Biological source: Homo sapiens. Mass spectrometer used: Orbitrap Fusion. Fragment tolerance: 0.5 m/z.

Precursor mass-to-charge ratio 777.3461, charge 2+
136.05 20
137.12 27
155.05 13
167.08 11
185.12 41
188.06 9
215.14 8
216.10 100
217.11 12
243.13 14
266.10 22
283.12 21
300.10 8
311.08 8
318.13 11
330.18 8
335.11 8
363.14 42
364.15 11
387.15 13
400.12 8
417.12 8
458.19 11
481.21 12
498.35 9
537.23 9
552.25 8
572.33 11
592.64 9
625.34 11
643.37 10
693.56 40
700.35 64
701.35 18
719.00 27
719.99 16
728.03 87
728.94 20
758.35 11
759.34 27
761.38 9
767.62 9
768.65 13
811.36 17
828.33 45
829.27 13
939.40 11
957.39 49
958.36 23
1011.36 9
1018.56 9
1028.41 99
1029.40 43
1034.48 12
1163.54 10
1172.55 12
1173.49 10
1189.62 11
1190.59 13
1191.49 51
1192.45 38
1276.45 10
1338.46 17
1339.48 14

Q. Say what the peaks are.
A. 136.05: Y immonium | 167.08: y1-18 | 185.12: y1 | 188.06: a2 | 216.10: b2 | 283.12: y2-17 | 300.10: y2 | 335.11: a3 | 363.14: b3 | 364.15: b3 isotope | 387.15: y3 | 458.19: y4 | 643.37: y6 | 700.35: y7 | 701.35: y7 isotope | 811.36: y8-17 | 828.33: y8 | 829.27: y8 isotope | 939.40: y9-18 | 957.39: y9 | 958.36: y9 isotope | 1011.36: y10-17 | 1028.41: y10 | 1029.40: y10 isotope | 1191.49: y11 | 1192.45: y11 isotope | 1338.46: y12 | 1339.48: y12 isotope

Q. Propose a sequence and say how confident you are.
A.
* TNFYAEQGGQASDR[Label:13C(6)15N(4)], probability 0.99

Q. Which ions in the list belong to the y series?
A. y1, y2, y3, y4, y6, y7, y8, y9, y10, y11 and y12.

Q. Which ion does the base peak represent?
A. The peak at m/z 216.10 comes from b2, that is, the first 2 residues (TN), charge 1+.

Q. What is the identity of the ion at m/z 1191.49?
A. The peak at m/z 1191.49 is the ion y11, which here means the last 11 residues (YAEQGGQASDR), charge 1+.